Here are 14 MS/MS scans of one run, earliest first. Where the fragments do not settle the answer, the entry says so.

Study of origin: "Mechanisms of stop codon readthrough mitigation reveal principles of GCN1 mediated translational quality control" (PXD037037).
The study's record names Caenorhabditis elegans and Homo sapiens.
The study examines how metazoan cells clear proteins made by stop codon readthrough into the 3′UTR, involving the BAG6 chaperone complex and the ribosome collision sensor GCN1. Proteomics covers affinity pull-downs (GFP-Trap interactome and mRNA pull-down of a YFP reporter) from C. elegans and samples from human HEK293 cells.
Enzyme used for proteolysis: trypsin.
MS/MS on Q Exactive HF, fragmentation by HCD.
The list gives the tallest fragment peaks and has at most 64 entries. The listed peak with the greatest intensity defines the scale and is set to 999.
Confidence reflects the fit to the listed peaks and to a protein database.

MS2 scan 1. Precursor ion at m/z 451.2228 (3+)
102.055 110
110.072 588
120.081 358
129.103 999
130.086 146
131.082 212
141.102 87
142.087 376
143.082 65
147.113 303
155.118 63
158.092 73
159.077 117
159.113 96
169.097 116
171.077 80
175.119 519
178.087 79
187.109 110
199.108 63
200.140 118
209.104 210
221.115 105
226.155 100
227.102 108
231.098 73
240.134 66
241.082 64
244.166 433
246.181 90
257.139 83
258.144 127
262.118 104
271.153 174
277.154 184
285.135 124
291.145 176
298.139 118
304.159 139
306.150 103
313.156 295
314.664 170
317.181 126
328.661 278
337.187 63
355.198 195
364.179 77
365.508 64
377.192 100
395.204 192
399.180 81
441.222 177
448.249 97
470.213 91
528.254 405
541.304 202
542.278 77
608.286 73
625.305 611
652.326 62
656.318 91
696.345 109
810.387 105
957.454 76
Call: K[Carboxymethyl]AHFNAPSHER
Confidence in the match: 70%
Competing matches: none of these, probability 30%
Fragment annotation: [(625.305, "y5+"), (110.072, "H immonium"), (175.119, "y1+"), (528.254, "y4+"), (120.081, "F immonium"), (313.156, "y5++"), (328.661, "b5++"), (209.104, "int. AH"), (395.204, "b3+"), (441.222, "y3+"), (304.159, "y2+"), (258.144, "b2+"), (285.135, "int. HF"), (169.097, "int. AP"), (102.055, "E immonium"), (696.345, "y6+"), (810.387, "y7+"), (221.115, "y3++"), (262.118, "int. FN"), (377.192, "b3-H2O+"), (159.113, "a1+"), (656.318, "b5+"), (470.213, "int. AHFN"), (141.102, "int. AP-CO"), (257.139, "int. HF-CO"), (399.180, "int. HFN"), (364.179, "b6++"), (542.278, "b4+"), (957.454, "y8+"), (158.092, "y1-NH3+"), (608.286, "y5-NH3+"), (240.134, "b2-H2O+"), (365.508, "y9+++")]

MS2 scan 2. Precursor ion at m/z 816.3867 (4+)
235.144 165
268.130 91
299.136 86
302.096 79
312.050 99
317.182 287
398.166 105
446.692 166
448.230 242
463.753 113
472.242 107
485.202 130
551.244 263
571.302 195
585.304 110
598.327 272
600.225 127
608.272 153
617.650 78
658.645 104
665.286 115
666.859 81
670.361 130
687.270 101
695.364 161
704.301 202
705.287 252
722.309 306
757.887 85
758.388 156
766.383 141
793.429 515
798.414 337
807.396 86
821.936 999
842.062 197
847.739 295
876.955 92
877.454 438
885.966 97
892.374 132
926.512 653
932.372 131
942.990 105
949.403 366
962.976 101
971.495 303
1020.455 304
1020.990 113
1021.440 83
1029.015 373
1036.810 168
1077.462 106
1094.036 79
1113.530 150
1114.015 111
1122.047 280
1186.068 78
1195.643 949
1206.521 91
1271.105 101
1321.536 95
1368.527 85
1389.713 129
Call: GPP[Oxidation]GPEGNP[Oxidation]GGAGEDGNQGPVGHP[Oxidation]GVP[Oxidation]GRP[Oxidation]GIP[Oxidation]GK
Confidence in the match: 65%
Competing matches: none of these, probability 35%
Fragment annotation: [(821.936, "y17++"), (1195.643, "y12+"), (926.512, "y9+"), (793.429, "y16++"), (877.454, "y18-NH3++"), (1029.015, "y21++"), (949.403, "b11+"), (722.309, "b8+"), (1020.455, "b12+"), (971.495, "y20++"), (847.739, "y27+++"), (317.182, "y3+"), (1122.047, "y23++"), (598.327, "y12++"), (551.244, "b6+"), (705.287, "b8-NH3+"), (704.301, "b8-H2O+"), (1036.810, "y33+++"), (695.364, "y14++"), (608.272, "b7+"), (1113.530, "y23-NH3++"), (892.374, "b10+"), (932.372, "b11-NH3+"), (485.202, "int. P[Oxidation]GGAGE"), (1389.713, "y14+"), (463.753, "y9++"), (1077.462, "b13+"), (942.990, "y19++"), (398.166, "int. PEGN"), (962.976, "y20-NH3++"), (1271.105, "y27++"), (885.966, "y18++"), (1321.536, "b15+"), (268.130, "b3+"), (1206.521, "b14+"), (299.136, "int. P[Oxidation]GGA"), (666.859, "y13++"), (302.096, "int. GED"), (1186.068, "y25++")]

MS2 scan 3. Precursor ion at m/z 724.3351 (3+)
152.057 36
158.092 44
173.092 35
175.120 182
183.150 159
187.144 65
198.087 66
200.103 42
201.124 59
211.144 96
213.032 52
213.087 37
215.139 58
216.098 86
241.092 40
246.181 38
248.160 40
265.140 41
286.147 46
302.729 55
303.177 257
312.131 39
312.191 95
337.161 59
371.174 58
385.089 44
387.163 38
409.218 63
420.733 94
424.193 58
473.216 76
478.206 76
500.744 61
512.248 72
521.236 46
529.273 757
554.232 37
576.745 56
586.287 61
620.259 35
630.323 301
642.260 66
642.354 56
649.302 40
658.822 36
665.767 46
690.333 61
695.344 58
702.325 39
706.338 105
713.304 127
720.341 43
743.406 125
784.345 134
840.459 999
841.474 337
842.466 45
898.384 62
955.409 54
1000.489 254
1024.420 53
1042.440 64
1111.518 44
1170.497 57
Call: AQHSM[Oxidation]AAAGGGSQC[Carbamidomethyl]PLTPEQR selected as M+1
Confidence in the match: 99%
Competing matches: nothing close
Chemical formula: C86H140N30O32S2
Fragment annotation: [(840.459, "y7+"), (529.273, "y4+"), (630.323, "y5+"), (303.177, "y2+"), (1000.489, "y8+"), (175.120, "y1+"), (183.150, "int. PL-CO"), (784.345, "b8+"), (713.304, "b7+"), (743.406, "y6+"), (211.144, "int. PL"), (312.191, "int. PLT"), (420.733, "y7++"), (216.098, "int. SQ"), (478.206, "b11++"), (512.248, "y4-NH3+"), (198.087, "int. SQ-H2O"), (642.260, "b6+"), (187.144, "int. LT-CO"), (1042.440, "b12+"), (898.384, "b10+"), (500.744, "y8++"), (337.161, "b3+"), (215.139, "int. LT"), (371.174, "int. C[Carbamidomethyl]PL"), (424.193, "b4+"), (1170.497, "b13+"), (576.745, "b13-H2O++"), (955.409, "b11+"), (1024.420, "b12-H2O+"), (286.147, "y2-NH3+"), (665.767, "b14++"), (1111.518, "y9-NH3+"), (158.092, "y1-NH3+"), (720.341, "y14-H2O++"), (200.103, "b2+"), (265.140, "y4++"), (649.302, "b7-CH4SO+")]

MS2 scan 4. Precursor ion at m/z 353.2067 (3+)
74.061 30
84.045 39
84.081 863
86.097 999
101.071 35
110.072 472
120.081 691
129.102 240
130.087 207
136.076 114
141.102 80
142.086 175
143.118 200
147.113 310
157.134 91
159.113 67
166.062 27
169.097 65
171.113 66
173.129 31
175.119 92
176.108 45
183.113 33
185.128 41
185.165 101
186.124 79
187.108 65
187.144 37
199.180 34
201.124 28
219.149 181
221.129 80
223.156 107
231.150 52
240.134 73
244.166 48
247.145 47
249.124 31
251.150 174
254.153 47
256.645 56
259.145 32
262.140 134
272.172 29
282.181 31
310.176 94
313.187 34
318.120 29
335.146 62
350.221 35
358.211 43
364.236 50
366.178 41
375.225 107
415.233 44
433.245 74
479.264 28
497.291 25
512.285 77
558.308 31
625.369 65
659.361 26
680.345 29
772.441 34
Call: K[Carboxymethyl]FVIHIDK
Confidence in the match: 70%
Competing matches: none of these, probability 30%
Fragment annotation: [(86.097, "L/I immonium"), (84.081, "K-NH3 immonium"), (120.081, "F immonium"), (110.072, "H immonium"), (147.113, "y1+"), (129.102, "y1-H2O+"), (130.087, "y1-NH3+"), (219.149, "int. FV-CO"), (251.150, "int. IH"), (262.140, "y2+"), (223.156, "int. IH-CO"), (375.225, "y3+"), (512.285, "y4+"), (433.245, "b3+"), (159.113, "a1+"), (625.369, "y5+"), (256.645, "y4++"), (364.236, "int. IHI"), (247.145, "int. FV"), (415.233, "b3-H2O+"), (366.178, "int. HID"), (350.221, "int. VIH"), (313.187, "y5++"), (74.061, "y1++"), (479.264, "int. IHID"), (497.291, "int. FVIH")]

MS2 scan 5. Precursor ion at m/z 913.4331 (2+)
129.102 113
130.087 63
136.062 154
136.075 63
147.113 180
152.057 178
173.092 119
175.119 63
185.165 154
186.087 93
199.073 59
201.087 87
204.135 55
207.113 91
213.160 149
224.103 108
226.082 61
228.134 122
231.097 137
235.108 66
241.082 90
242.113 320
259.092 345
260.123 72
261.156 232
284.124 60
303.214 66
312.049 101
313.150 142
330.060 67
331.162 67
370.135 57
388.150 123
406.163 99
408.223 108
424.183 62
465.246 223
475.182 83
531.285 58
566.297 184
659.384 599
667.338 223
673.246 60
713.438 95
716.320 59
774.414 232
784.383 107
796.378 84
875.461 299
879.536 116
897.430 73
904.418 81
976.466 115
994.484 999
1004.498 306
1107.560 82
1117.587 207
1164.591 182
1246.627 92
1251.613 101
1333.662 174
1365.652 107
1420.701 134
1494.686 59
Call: ASTAENSGLPTETTGFGGK selected as M+1
Confidence in the match: 90%
Competing matches: nothing close
Chemical formula: C76H121N21O31
Fragment annotation: [(994.484, "y10+"), (242.113, "b3-H2O+"), (261.156, "y3+"), (667.338, "y7+"), (465.246, "y5+"), (566.297, "y6+"), (1164.591, "y12+"), (147.113, "y1+"), (313.150, "b4-H2O+"), (231.097, "int. TE"), (173.092, "int. TA"), (976.466, "y10-H2O+"), (129.102, "y1-H2O+"), (408.223, "y4+"), (1365.652, "y14+"), (1251.613, "y13+"), (201.087, "int. AE"), (796.378, "y8+"), (1107.560, "y11+"), (904.418, "parent-NH3++"), (897.430, "y9+"), (260.123, "b3+"), (331.162, "b4+"), (130.087, "y1-NH3+"), (1494.686, "y15+"), (204.135, "y2+")]

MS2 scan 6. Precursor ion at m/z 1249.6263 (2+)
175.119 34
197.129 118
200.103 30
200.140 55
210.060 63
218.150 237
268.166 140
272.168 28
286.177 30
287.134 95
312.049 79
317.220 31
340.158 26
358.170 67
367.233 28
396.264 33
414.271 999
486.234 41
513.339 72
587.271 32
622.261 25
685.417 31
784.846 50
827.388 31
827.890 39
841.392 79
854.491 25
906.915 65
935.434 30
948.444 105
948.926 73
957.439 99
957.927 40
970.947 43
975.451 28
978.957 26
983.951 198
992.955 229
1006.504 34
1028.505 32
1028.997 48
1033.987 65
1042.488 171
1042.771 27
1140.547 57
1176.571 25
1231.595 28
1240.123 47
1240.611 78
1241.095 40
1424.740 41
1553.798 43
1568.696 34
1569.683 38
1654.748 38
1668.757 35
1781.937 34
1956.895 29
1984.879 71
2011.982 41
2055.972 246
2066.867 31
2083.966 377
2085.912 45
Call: SAQAQTELDESHRDIMTAVPVAK selected as M+1
Confidence in the match: 99%
Competing matches: nothing close
Chemical formula: C104H173N31O38S
Fragment annotation: [(414.271, "y4+"), (2083.966, "b19+"), (2055.972, "a19+"), (218.150, "y2+"), (992.955, "b18++"), (983.951, "b18-H2O++"), (1042.488, "b19++"), (268.166, "int. AVP"), (197.129, "int. VP"), (948.444, "b17-H2O++"), (957.439, "b17++"), (287.134, "b3+"), (841.392, "b15++"), (1240.611, "parent-NH3++"), (948.926, "b17-NH3++"), (513.339, "y5+"), (1984.879, "b18+"), (358.170, "b4+"), (906.915, "b16++"), (1033.987, "b19-NH3++"), (1140.547, "b21++"), (200.140, "y2-H2O+"), (784.846, "b14++"), (1240.123, "parent-H2O++"), (1553.798, "y14+"), (486.234, "b5+"), (1424.740, "y13+"), (2011.982, "y18+"), (1568.696, "b14+"), (1006.504, "y18++"), (1781.937, "y16+"), (587.271, "b6+"), (685.417, "y7+"), (317.220, "y3+"), (200.103, "int. AQ"), (1956.895, "a18+"), (367.233, "int. AVPV"), (340.158, "b4-H2O+")]

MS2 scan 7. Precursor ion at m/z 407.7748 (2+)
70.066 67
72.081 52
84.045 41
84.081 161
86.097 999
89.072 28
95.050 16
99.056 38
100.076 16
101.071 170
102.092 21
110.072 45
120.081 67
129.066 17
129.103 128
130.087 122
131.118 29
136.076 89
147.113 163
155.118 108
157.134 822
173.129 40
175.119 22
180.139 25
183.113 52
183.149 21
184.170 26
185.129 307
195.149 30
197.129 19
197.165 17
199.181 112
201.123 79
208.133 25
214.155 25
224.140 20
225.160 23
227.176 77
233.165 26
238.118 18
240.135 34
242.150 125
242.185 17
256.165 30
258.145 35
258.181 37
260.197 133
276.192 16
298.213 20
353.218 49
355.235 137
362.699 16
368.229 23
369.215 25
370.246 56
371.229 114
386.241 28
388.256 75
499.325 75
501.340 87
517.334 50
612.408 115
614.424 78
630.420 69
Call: LALEKLK
Confidence in the match: 40%
Competing matches: none of these, probability 60%
Fragment annotation: [(86.097, "L/I immonium"), (157.134, "a2+"), (185.129, "b2+"), (147.113, "y1+"), (84.081, "K-NH3 immonium"), (260.197, "y2+"), (129.103, "y1-H2O+"), (130.087, "y1-NH3+"), (612.408, "y5-H2O+"), (371.229, "int. LEK"), (499.325, "y4-H2O+"), (630.420, "y5+"), (517.334, "y4+"), (353.218, "int. LEK-H2O"), (84.045, "E-H2O immonium"), (258.145, "int. EK"), (240.135, "int. EK-H2O"), (298.213, "b3+"), (242.185, "y2-H2O+")]

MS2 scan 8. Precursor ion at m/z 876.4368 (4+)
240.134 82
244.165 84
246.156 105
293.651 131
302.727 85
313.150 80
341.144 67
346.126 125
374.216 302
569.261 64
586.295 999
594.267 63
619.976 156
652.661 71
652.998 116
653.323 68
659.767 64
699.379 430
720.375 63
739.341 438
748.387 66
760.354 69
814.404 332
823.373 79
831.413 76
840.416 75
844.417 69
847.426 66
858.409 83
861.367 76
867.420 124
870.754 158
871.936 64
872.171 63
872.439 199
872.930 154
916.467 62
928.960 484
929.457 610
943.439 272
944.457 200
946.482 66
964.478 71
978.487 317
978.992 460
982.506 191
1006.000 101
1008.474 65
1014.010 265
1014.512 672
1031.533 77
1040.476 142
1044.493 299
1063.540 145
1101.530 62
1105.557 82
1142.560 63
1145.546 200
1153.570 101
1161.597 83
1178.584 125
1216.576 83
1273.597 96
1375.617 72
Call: LVGVSHGM[Oxidation]GADLPNHQLNVAVTGATTEDLPDQAR selected as M+3
Confidence in the match: 75%
Competing matches: LVGVSHGM[Oxidation]GADLPNHQLN[Deamidated]VAVTGATTEDLPDQAR selected as M+2, probability 10%; LVGVSHGM[Oxidation]GADLPN[Deamidated]HQLNVAVTGATTEDLPDQAR selected as M+2, probability 5%; LVGVSH[Oxidation]GMGADLPNHQLNVAVTGATTEDLPDQAR selected as M+3, probability 5%
Fragment annotation for the first candidate: [(586.295, "y5+"), (1014.512, "b20++ M+1"), (929.457, "b18++ M+1"), (928.960, "b18++"), (978.992, "b19++ M+1"), (699.379, "y6+"), (814.404, "y7+"), (978.487, "b19++"), (374.216, "y3+"), (1044.493, "y9+"), (943.439, "y8+"), (1014.010, "b20++"), (1145.546, "y10+"), (872.439, "b17++ M+1"), (1063.540, "b21++"), (1040.476, "b11+"), (293.651, "y5++"), (346.126, "int. TED"), (652.998, "b19+++ M+1"), (246.156, "y2+"), (1153.570, "b12+"), (1273.597, "y12+"), (1216.576, "y11+"), (1105.557, "b22-NH3++"), (652.661, "b19+++"), (341.144, "int. PDQ"), (569.261, "y5-NH3+"), (871.936, "b17++"), (1142.560, "b23++")]

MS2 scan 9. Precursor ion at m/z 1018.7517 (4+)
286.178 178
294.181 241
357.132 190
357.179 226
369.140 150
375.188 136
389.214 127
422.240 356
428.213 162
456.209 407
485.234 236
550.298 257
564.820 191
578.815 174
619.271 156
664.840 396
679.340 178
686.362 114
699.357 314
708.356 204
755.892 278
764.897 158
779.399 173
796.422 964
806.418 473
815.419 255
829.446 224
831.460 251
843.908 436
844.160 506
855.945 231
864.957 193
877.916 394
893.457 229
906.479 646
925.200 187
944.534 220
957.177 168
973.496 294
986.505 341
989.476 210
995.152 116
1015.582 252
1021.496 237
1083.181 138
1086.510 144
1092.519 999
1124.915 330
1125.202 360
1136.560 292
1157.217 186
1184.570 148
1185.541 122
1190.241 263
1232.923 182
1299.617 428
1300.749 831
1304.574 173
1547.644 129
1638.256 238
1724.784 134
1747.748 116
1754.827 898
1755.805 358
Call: VDLGRLHDLHGDSITVGADGEKVDRPDDYEPPVQQEV selected as M+1
Confidence in the match: 90%
Competing matches: nothing close
Chemical formula: C174H272N50O63
Fragment annotation: [(1092.519, "b30+++"), (796.422, "y7+"), (906.479, "b8+"), (806.418, "b15-H2O++"), (664.840, "b12++"), (422.240, "int. PPVQ"), (986.505, "b19++"), (699.357, "y6+"), (755.892, "b14-H2O++"), (1190.241, "b33+++"), (550.298, "int. PPVQQ"), (815.419, "b15++"), (294.181, "int. PPV"), (1638.256, "b30++"), (485.234, "y4-H2O+"), (855.945, "b16-H2O++"), (893.457, "b17++"), (357.179, "y3-H2O+"), (708.356, "b13++"), (864.957, "b16++"), (1157.217, "b32+++"), (1232.923, "b34+++"), (679.340, "int. PPVQQE"), (578.815, "b10++"), (779.399, "y7-NH3+"), (764.897, "b14++"), (375.188, "y3+"), (1185.541, "y10-H2O+"), (995.152, "b28+++")]

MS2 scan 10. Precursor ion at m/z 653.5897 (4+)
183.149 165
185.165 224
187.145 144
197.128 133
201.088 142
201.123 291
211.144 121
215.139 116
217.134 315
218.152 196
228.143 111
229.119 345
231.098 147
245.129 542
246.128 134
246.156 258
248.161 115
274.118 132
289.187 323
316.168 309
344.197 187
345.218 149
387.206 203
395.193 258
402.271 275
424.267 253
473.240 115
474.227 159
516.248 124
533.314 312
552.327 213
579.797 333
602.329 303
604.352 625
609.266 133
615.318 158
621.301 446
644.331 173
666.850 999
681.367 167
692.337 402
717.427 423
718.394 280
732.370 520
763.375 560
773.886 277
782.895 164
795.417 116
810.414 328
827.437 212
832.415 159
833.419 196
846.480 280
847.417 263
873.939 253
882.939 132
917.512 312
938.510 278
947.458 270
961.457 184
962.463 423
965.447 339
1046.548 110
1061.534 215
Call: RAPVQEEKPPAEMTEAEIAMLAAK selected as M+1
Confidence in the match: 99%
Competing matches: nothing close
Chemical formula: C112H188N30O37S2
Fragment annotation: [(666.850, "b12++"), (604.352, "y6+"), (732.370, "b13++"), (717.427, "y7+"), (810.414, "b7+"), (289.187, "y3+"), (533.314, "y5+"), (917.512, "y9+"), (316.168, "int. IAM"), (602.329, "b11++"), (201.123, "y2-NH3+"), (846.480, "y8+"), (938.510, "b8+"), (773.886, "b14-H2O++"), (402.271, "y4+"), (947.458, "b17++"), (847.417, "b15++"), (395.193, "int. PPAE"), (424.267, "b4+"), (873.939, "b16-H2O++"), (552.327, "b5+"), (387.206, "int. AMLA"), (218.152, "y2+"), (681.367, "b6+"), (782.895, "b14++"), (231.098, "int. TE"), (201.088, "int. AE"), (197.128, "int. PV"), (882.939, "b16++"), (228.143, "b2+"), (1046.548, "y10+")]

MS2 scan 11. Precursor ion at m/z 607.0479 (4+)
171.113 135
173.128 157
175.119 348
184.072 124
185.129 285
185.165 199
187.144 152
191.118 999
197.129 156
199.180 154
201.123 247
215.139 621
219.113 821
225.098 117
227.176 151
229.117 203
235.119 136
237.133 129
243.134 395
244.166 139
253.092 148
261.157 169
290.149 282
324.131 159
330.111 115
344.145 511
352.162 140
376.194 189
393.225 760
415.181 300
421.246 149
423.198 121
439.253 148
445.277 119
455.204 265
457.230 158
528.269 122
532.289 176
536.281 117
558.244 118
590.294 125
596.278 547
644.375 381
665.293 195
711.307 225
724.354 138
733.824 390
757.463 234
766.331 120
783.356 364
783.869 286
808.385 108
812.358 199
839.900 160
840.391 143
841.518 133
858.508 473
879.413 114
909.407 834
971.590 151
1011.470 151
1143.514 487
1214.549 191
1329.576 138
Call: FAAIDDLIVHDAPHPTDGYSNR selected as M+1
Confidence in the match: 99%
Competing matches: nothing close
Chemical formula: C107H158N30O35
Fragment annotation: [(191.118, "a2+"), (909.407, "y8+"), (219.113, "b2+"), (596.278, "y5+"), (344.145, "int. IDD"), (1143.514, "y10+"), (733.824, "y13++"), (783.356, "y14++"), (175.119, "y1+"), (415.181, "int. AIDD"), (185.129, "int. AI"), (290.149, "b3+"), (455.204, "y8++"), (201.123, "int. ID-CO"), (711.307, "y6+"), (229.117, "int. ID"), (812.358, "y7+"), (665.293, "y12++"), (1214.549, "y11+"), (376.194, "y3+"), (839.900, "y15++"), (324.131, "int. HDA"), (457.230, "int. IDDL"), (199.180, "int. LI-CO"), (227.176, "int. LI"), (1011.470, "y18++"), (253.092, "int. HD"), (352.162, "int. VHD"), (1329.576, "y12+"), (235.119, "int. PH"), (237.133, "int. VH"), (423.198, "int. VHDA"), (225.098, "int. HD-CO")]

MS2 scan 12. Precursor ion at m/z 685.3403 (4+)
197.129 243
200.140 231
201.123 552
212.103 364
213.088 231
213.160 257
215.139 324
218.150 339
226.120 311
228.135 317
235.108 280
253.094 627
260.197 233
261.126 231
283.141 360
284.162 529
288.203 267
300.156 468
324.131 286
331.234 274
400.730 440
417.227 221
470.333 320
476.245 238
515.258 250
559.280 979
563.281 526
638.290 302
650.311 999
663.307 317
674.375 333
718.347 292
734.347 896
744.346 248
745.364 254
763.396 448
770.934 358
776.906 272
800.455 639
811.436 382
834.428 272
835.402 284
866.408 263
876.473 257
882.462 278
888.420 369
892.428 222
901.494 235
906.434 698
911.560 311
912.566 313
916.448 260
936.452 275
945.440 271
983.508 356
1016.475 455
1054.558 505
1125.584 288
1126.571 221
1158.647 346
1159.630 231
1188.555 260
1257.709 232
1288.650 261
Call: ATAYDRLDPGQIM[Oxidation]YAATAHDLDLAK selected as M+2
Confidence in the match: 95%
Competing matches: ATAYDRLDP[Oxidation]GQIMYAATAHDLDLAK selected as M+2, probability 5%
Too few site-determining ions to place the modification firmly.
Chemical formula: C119H186N32O40S
Fragment annotation for the first candidate: [(906.434, "b8+"), (201.123, "y2-NH3+"), (1054.558, "y10+"), (300.156, "int. DLA"), (811.436, "y7+"), (888.420, "b8-H2O+"), (283.141, "int. PGQ"), (983.508, "y9+"), (218.150, "y2+"), (674.375, "y6+"), (226.120, "b3-H2O+"), (718.347, "y13++"), (1125.584, "y11+"), (324.131, "int. AHD"), (882.462, "y8+"), (331.234, "y3+"), (1288.650, "y12+"), (1188.555, "b11+"), (200.140, "y2-H2O+")]

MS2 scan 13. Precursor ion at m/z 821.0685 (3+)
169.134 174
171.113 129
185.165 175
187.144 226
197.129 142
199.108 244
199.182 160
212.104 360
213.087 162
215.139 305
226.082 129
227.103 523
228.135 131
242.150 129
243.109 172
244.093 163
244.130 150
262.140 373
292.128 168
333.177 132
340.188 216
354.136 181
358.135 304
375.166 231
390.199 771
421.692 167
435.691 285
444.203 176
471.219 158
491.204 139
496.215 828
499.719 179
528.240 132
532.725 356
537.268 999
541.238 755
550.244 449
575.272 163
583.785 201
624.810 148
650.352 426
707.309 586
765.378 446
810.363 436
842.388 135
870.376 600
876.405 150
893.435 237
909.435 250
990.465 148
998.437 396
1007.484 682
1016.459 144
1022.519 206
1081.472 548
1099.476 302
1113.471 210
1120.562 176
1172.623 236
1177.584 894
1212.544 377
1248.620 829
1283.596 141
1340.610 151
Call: AATHDPNYQTLAGLNQDIFGADK selected as M+1
Confidence in the match: 99%
Competing matches: nothing close
Chemical formula: C107H162N30O37
Fragment annotation: [(537.268, "y5+"), (1177.584, "y11+"), (1248.620, "y12+"), (496.215, "b5+"), (390.199, "y4+"), (541.238, "b10-H2O++"), (1007.484, "y9+"), (870.376, "b8+"), (707.309, "b7+"), (1081.472, "b10-H2O+"), (550.244, "b10++"), (765.378, "y7+"), (650.352, "y6+"), (998.437, "b9+"), (262.140, "y2+"), (212.104, "int. PN"), (215.139, "int. TL"), (358.135, "int. NQD"), (1099.476, "b10+"), (435.691, "b8++"), (893.435, "y8+"), (375.166, "int. PNY"), (187.144, "int. TL-CO"), (499.719, "b9++"), (1120.562, "y10+"), (243.109, "int. NQ"), (292.128, "int. YQ"), (244.093, "int. QD"), (213.087, "int. DP"), (471.219, "int. LNQD"), (1340.610, "b13+"), (876.405, "y8-NH3+"), (244.130, "b3+"), (624.810, "y12++"), (197.129, "int. TL-H2O"), (1283.596, "b12+"), (491.204, "b9-NH3++"), (333.177, "y3+"), (228.135, "int. LN"), (171.113, "int. GL"), (242.150, "int. LAG")]

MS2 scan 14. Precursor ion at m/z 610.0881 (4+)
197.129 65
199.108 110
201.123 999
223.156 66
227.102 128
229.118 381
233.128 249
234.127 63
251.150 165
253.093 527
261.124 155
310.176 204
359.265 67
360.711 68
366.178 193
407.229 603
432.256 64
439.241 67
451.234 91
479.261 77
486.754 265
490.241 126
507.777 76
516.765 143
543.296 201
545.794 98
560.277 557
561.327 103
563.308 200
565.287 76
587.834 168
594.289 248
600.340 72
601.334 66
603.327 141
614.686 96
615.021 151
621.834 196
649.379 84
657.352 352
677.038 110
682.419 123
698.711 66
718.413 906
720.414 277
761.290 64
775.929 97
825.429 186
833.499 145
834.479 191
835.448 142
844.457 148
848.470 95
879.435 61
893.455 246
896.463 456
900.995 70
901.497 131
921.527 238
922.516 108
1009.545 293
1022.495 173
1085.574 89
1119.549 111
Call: DIIHDPGRGAPLAIIAFRDPYK selected as M+2
Confidence in the match: 99%
Competing matches: nothing close
Chemical formula: C112H175N31O30
Fragment annotation: [(201.123, "a2+"), (407.229, "y3+"), (896.463, "y7+"), (229.118, "b2+"), (657.352, "b13++"), (1009.545, "y8+"), (594.289, "b5+"), (921.527, "y17++"), (310.176, "y2+"), (621.834, "b12++"), (366.178, "int. IHD"), (825.429, "y6+"), (615.021, "y17+++ M+1"), (516.765, "b10++"), (490.241, "int. AFRD"), (677.038, "b19+++"), (614.686, "y17+++"), (479.261, "b4+"), (565.287, "b11++"), (439.241, "int. PGRGA"), (698.711, "y19+++"), (879.435, "y7-NH3+")]